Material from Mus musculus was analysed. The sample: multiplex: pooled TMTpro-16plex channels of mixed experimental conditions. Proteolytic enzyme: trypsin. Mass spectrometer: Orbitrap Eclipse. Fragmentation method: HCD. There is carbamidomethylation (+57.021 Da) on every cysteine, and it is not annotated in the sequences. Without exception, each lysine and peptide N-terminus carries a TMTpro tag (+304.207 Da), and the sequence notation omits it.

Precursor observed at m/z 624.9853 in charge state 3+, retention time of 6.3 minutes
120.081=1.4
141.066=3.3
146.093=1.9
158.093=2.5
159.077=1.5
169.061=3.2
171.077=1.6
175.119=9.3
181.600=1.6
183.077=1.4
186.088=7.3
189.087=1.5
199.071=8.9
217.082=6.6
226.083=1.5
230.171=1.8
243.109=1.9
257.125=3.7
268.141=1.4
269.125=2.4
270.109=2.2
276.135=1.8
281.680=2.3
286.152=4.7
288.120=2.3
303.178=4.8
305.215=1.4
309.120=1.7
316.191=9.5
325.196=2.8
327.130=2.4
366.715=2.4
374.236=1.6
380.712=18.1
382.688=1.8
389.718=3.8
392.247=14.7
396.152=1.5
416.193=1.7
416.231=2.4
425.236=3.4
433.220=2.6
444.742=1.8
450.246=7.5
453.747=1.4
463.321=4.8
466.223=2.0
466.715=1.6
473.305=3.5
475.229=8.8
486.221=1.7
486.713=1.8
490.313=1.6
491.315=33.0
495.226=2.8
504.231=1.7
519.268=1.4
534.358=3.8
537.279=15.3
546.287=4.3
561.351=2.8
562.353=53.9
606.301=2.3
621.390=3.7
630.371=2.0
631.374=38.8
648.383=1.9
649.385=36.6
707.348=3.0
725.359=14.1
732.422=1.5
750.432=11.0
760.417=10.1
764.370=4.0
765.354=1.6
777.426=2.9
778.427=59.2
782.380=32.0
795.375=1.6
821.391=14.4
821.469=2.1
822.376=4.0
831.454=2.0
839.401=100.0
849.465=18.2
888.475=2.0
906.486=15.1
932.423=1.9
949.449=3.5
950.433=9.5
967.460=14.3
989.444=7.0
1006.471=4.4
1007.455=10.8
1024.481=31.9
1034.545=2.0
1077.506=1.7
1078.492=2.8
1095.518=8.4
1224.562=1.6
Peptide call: SVASEAGQGGTSSFQR
ID confidence: 99%
Competing matches: none close
Modifications: only the fixed ones | Chemical formula: C71[13C]7H126N22[15N]2O29 | Error: +2.3 ppm | Observed mass: 1871.934 Da | Order not fixed by the main ion series: T11-S12
Labelled peaks:
175.119	y(1)+ +R
303.178	y(2)+ +Q
450.246	y(3)+ +F
537.279	y(4)+ +S
725.359	y(6)+ +TS
782.380	y(7)+ +G
839.401	y(8)+ +G
967.460	y(9)+ +Q
1024.481	y(10)+ +G
1095.518	y(11)+ +A
1224.562	y(12)+ +E
392.247	b(1)+ +S
491.315	b(2)+ +V
562.353	b(3)+ +A
649.385	b(4)+ +S
778.427	b(5)+ +E
849.465	b(6)+ +A
906.486	b(7)+ +G
1034.545	b(8)+ +Q
158.093	y(1)-NH3+
286.152	y(2)-NH3+
433.220	y(3)-NH3+
519.268	y(4)-H2O+
606.301	y(5)-H2O+
707.348	y(6)-H2O+
764.370	y(7)-H2O+
765.354	y(7)-NH3+
382.688	y(7)-H2O++
821.391	y(8)-H2O+
822.376	y(8)-NH3+
949.449	y(9)-H2O+
950.433	y(9)-NH3+
475.229	y(9)-H2O++
1006.471	y(10)-H2O+
1007.455	y(10)-NH3+
504.231	y(10)-NH3++
1077.506	y(11)-H2O+
1078.492	y(11)-NH3+
473.305	b(2)-H2O+
631.374	b(4)-H2O+
760.417	b(5)-H2O+
831.454	b(6)-H2O+
888.475	b(7)-H2O+
463.321	a(2)+
534.358	a(3)+
621.390	a(4)+
750.432	a(5)+
821.469	a(6)+
141.066	int. AS-H2O
159.077	int. AS
171.077	int. TS-H2O
186.088	int. GQ
189.087	int. TS
199.071	int. SE-H2O
217.082	int. SE
243.109	int. GQG
257.125	int. AGQ
270.109	int. ASE-H2O
276.135	int. FQ
288.120	int. ASE
120.081	Imm-F
305.215	whole tag